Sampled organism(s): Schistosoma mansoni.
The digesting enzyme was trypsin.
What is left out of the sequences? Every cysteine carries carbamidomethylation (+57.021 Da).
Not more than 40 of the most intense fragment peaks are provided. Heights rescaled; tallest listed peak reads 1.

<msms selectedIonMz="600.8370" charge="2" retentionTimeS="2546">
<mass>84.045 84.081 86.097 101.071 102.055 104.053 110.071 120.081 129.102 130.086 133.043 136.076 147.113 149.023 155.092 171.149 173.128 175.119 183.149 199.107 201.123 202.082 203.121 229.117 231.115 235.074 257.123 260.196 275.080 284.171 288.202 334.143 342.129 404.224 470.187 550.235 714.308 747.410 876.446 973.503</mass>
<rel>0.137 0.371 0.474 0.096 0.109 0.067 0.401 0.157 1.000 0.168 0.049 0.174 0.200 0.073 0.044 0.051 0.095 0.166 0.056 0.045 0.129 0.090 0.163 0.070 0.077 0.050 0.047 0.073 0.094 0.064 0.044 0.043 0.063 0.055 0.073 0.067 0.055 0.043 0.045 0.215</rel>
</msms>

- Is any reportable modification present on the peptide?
  No, none.

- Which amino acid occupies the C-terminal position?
  Lysine, symbol K.

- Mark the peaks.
  147.113 y_1 +K; 260.196 y_2 +L; 747.410 y_6; 876.446 y_7 +E; 973.503 y_8 +P; 129.102 y_1-18; 130.086 y_1-17; 342.129 internal-PED; 470.187 internal-PEDQ; 714.308 internal-PEDQML; 84.045 immonium E-18; 84.081 immonium K-17; 86.097 immonium L/I; 101.071 immonium Q; 102.055 immonium E; 104.053 immonium M

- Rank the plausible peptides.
  VKPEDQMLLK
Match confidence: 99%